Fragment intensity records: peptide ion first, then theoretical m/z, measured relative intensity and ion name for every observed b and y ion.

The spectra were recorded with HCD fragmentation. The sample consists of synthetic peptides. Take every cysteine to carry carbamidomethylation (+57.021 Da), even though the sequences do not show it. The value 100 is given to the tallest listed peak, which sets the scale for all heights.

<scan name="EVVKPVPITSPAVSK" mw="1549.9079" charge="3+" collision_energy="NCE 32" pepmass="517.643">
<mzs>147.113 229.118 234.145 251.155 294.671 328.187 333.213 375.231 404.250 450.263 501.303 553.334 588.335 612.372 652.403 689.383 749.456 802.467 862.540 899.520 1095.641</mzs>
<intensities>6 8 16 18 5 3 11 9 6 21 65 3 34 4 29 100 3 14 5 12 5</intensities>
<assignment>"y1" "b2" "y2" "y5^2" "y6^2" "b3" "y3" "b7^2" "y4" "y9^2" "y5" "b5" "y6" "y12^2" "b6" "y7" "b7" "y8" "b8" "y9" "y11"</assignment>
</scan>

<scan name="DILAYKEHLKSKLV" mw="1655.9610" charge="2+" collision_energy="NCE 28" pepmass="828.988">
<mzs>229.118 231.170 342.202 359.265 413.239 446.297 541.340 574.392 576.303 606.343 622.872 649.859 658.390 687.476 704.398 713.906 714.932 770.448 824.535 833.440 953.578 970.499 1081.673 1083.583 1211.678 1244.736 1298.710 1315.773 1428.857</mzs>
<intensities>25 3 30 9 23 14 2 12 4 8 8 7 12 5 2 66 21 100 11 9 9 8 14 14 10 8 3 8 3</intensities>
<assignment>"b2" "y2" "b3" "y3" "b4" "y4" "y9^2" "y5" "b5" "b10^2" "y10^2" "b11^2" "y11^2" "y6" "b6" "b12^2" "y12^2" "b13^2" "y7" "b7" "y8" "b8" "y9" "b9" "b10" "y10" "b11" "y11" "y12"</assignment>
</scan>

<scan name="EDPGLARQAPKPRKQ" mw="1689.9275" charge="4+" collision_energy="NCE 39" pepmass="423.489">
<mzs>147.076 245.077 264.666 275.171 377.240 393.907 412.759 431.272 431.602 450.609 482.960 528.325 554.839 590.357 646.899 656.420 675.410 753.473 824.510 952.569</mzs>
<intensities>4 5 8 5 5 3 1 5 4 24 14 100 4 21 15 11 93 32 7 5</intensities>
<assignment>"y1" "b2" "y4^2" "y2" "y6^2" "y10^3" "y7^2" "y3" "y11^3" "y12^3" "y13^3" "y4" "y9^2" "y10^2" "y11^2" "y5" "y12^2" "y6" "y7" "y8"</assignment>
</scan>